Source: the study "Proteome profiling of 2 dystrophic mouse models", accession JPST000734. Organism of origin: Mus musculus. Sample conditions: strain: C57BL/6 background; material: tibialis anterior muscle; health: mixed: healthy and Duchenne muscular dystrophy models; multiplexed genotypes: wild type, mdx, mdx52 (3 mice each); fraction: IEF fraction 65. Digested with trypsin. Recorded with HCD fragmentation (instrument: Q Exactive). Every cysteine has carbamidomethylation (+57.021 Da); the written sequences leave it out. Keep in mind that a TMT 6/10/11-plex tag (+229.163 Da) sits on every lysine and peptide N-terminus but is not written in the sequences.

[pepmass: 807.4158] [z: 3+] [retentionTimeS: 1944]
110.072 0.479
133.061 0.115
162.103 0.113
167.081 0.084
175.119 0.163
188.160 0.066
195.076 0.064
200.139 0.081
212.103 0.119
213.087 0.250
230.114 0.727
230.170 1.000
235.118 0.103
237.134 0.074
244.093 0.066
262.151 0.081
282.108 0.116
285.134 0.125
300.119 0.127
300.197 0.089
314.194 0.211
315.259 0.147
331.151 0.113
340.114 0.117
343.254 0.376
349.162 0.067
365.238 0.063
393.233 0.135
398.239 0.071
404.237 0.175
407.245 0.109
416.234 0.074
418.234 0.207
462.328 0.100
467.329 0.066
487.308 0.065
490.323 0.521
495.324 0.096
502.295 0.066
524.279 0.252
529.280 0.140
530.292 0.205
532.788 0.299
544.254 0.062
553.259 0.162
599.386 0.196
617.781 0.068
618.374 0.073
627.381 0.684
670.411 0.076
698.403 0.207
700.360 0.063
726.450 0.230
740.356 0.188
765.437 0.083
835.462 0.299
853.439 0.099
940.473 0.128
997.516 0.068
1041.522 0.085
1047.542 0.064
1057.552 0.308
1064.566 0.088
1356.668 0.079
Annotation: 133.061 -> y1; 230.114 -> y2; 1064.566 -> y7; 532.788 -> y7^2; 343.254 -> b1; 490.323 -> b2; 627.381 -> b3; 314.194 -> b3^2; 726.450 -> b4; 407.245 -> b5^2; 1057.552 -> b7; 529.280 -> b7^2; 1356.668 -> b10; 212.103 -> y2-H2O; 213.087 -> y2-NH3; 349.162 -> y3-H2O; 835.462 -> y5-H2O; 418.234 -> y5-H2O^2; 1047.542 -> y7-NH3; 524.279 -> y7-NH3^2; 398.239 -> b5-H2O^2; 315.259 -> a1; 462.328 -> a2; 599.386 -> a3; 235.118 -> internal HP; 237.134 -> internal HV; 244.093 -> internal NE; 282.108 -> internal DPS-H2O; 285.134 -> internal FH; 300.119 -> internal DPS; 467.329 -> internal KH-CO; 487.308 -> internal EK; 495.324 -> internal KH; 698.403 -> internal PNEK; 110.072 -> imm(H); 230.170 -> tag ion
Candidate peptides:
* LFHVSEDPSDPNEKHPN (0.99)
Modifications: only the fixed ones
Theoretical neutral mass: 2419.2174 Da
Matched intensity: 74%
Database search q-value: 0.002
Source protein: Glycogen debranching enzyme (Agl, F8VPN4)
Protein positions: 1338-1354
Protein's organism: Mus musculus
Precursor neutral mass: 2419.226 Da
Peptide ends: one end was not made by the enzyme
Stretches of unproven order: E6-D7, P8-D10, P11-H15